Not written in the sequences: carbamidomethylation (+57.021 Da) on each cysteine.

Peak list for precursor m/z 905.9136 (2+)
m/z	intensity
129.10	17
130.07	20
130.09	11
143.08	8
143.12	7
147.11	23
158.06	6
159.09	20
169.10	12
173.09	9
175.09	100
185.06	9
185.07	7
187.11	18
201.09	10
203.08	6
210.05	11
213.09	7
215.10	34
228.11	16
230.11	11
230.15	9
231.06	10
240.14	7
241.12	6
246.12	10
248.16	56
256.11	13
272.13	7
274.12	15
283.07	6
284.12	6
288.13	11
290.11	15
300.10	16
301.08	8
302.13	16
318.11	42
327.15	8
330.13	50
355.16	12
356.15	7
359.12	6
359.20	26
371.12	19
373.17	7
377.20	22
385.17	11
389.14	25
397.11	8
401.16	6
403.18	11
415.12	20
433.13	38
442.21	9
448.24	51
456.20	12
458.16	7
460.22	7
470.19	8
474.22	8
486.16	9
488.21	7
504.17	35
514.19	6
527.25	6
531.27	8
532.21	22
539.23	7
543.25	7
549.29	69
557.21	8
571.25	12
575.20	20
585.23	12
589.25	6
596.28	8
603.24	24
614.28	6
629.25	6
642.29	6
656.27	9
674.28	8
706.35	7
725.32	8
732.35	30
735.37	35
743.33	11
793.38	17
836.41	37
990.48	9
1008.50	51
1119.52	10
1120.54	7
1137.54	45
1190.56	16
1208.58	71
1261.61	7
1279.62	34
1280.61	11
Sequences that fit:
1) VDDW(ox)AAETATWTAETK | strong
Modifications: oxidation on W4
Precursor error: +3.8 ppm
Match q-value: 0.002
Protein match: Small ribosomal subunit protein uS2 (rps-0, P46769)
Protein positions: 247-262
Protein's organism: Caenorhabditis elegans
Residues the ladder does not order: V1-D2, T8-A9
Identified fragments: {"129.10": "y1-18", "130.09": "y1-17", "143.08": "AA internal", "147.11": "y1", "159.09": "immonium W", "173.09": "TA internal", "187.11": "a2", "201.09": "AE internal", "215.10": "b2", "230.15": "y2-18", "231.06": "DD internal", "246.12": "W(ox)A-28 internal", "248.16": "y2", "272.13": "AAE internal", "274.12": "W(ox)A internal", "288.13": "TW internal", "290.11": "DW(ox)-28 internal", "302.13": "a3", "318.11": "DW(ox) internal", "330.13": "b3", "359.20": "y3-18", "373.17": "AAET internal", "377.20": "y3", "389.14": "DW(ox)A internal", "433.13": "DDW(ox) internal", "448.24": "y4", "460.22": "TATW internal", "488.21": "WTAE internal", "514.19": "b4-18", "531.27": "y5-18", "532.21": "b4", "549.29": "y5", "585.23": "b5-18", "596.28": "y11-17^2", "603.24": "b5", "656.27": "b6-18", "674.28": "b6", "732.35": "y13-18^2", "735.37": "y6", "836.41": "y7", "990.48": "y9-18", "1008.50": "y9", "1137.54": "y10", "1190.56": "y11-18", "1208.58": "y11", "1261.61": "y12-18", "1279.62": "y12"}

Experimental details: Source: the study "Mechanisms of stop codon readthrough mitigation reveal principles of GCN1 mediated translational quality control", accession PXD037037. The study's record names Caenorhabditis elegans and Homo sapiens. Enzyme: trypsin. Instrument used: Q Exactive HF. Fragmentation used: HCD.